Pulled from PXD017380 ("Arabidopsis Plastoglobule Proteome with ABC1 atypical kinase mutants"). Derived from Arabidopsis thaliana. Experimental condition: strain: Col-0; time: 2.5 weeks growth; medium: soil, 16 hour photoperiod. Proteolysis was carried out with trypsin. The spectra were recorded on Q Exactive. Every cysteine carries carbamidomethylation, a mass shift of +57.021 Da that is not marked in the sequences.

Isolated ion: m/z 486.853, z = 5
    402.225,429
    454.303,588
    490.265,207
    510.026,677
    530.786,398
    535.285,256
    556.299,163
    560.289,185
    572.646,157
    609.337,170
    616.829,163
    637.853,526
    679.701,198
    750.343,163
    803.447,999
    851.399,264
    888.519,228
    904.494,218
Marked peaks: 454.303 (y4) | 803.447 (y7 +PDH) | 402.225 (y7^2) | 904.494 (y8 +T) | 530.786 (y10^2 +GV) | 679.701 (y19^3) | 560.289 (int(PDHPL))
Shortlist: {"YETPAHTDIDKVGVTPDHPLPK": "60%"}
Observed mass: 2429.229 Da